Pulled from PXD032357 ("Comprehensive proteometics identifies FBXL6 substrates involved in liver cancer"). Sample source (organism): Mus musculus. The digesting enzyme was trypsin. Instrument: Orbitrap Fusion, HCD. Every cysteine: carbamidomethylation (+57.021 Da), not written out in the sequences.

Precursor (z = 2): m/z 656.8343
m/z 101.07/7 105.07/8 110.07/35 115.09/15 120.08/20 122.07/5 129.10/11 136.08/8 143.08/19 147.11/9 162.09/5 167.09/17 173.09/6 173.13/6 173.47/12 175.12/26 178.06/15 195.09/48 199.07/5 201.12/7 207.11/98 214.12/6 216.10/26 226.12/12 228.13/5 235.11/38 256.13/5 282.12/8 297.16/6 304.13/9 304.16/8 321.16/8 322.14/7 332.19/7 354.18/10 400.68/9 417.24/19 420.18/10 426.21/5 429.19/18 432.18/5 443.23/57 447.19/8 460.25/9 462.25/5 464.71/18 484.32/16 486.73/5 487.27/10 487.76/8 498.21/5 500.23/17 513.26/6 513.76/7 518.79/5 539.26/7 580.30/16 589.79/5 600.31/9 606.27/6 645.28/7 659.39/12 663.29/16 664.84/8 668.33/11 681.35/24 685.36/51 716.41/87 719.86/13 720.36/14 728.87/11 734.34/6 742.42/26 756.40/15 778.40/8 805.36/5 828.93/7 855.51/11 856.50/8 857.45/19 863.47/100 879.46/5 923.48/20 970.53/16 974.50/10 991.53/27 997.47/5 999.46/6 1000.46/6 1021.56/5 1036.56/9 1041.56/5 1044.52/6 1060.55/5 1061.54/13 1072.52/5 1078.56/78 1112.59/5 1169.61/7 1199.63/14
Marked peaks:
y1: 175.12
y2: 304.16
y3: 417.24
y4: 659.39
y5: 716.41
y6: 863.47
y7: 991.53
y8: 1078.56
b2: 235.11
b3: 322.14
y7-NH3: 974.50
y7-H2O++: 487.27
y7-NH3++: 487.76
y8-H2O: 1060.55
y8-NH3: 1061.54
b3-H2O: 304.13
b4-H2O: 432.18
a2: 207.11
imm(Q): 101.07
imm(F): 120.08
Peptide call: SFSQFGK(gg)LER (99%)
PTMs: a diglycine remnant of ubiquitin on K7 | Monoisotopic mass: 1311.6571 Da | Precursor error: -2.4 ppm | Explained intensity: 38% | Neutral mass: 1311.654 Da